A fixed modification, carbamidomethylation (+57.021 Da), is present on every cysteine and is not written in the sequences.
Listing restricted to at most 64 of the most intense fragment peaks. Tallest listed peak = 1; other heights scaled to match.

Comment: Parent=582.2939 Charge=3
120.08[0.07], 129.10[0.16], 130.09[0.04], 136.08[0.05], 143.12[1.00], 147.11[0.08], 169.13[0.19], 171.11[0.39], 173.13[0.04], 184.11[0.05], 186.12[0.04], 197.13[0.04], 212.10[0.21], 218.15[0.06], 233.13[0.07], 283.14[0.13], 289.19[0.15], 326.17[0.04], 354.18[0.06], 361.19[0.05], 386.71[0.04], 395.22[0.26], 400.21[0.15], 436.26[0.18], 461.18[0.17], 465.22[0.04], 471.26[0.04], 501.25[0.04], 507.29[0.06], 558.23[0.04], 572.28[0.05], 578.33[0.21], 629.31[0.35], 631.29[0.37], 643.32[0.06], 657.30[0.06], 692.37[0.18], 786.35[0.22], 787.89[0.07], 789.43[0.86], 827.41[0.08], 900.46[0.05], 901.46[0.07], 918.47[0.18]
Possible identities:
#1 AVGKDCPVEPNAAFAAK [firm]
Mods: only the fixed ones
Elemental formula: C76H121N21O24S
Monoisotopic mass: 1743.8614 Da
Precursor mass error: -0.9 ppm
Matched intensity: 83%
Backbone bonds with an ion: 12 of 16
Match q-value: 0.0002
From protein: Glutamate dehydrogenase (gdh-1, Q23621)
Position in protein: 458-474
Organism: Caenorhabditis elegans
Precursor neutral mass: 1743.860 Da
Order taken from the database: A1-V2, G3-D5, P7-V8
Peaks accounted for: Imm-F (120.08), y1-H2O (129.10), y1-NH3 (130.09), a2 (143.12), y1 (147.11), PV-CO internal (169.13), b2 (171.11), PN-CO internal (184.11), GK internal (186.12), PV internal (197.13), PN internal (212.10), y2 (218.15), PNA internal (283.14), y3 (289.19), PVE internal (326.17), PNAA internal (354.18), AAFA internal (361.19), y8-NH3++ (386.71), y8++ (395.22), y4 (436.26), GKDC internal (461.18), b5 (471.26), PNAAF internal (501.25), y5 (507.29), PNAAFA internal (572.28), y6 (578.33), b6 (631.29), y7 (692.37), y15++ (787.89), y8 (789.43), b8 (827.41), y9-H2O (900.46), y9 (918.47)

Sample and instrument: Organism(s): Caenorhabditis elegans. Recorded for this sample: material: whole animals, neuronal proteins labelled by TurboID; genotype: pkc-1(nj3) loss of function; pan-neuronal TurboID; time: young adult; extract: streptavidin-enriched proteins, total peptides. The proteins had been digested by trypsin. Note that the data were acquired on Q Exactive HF with HCD fragmentation.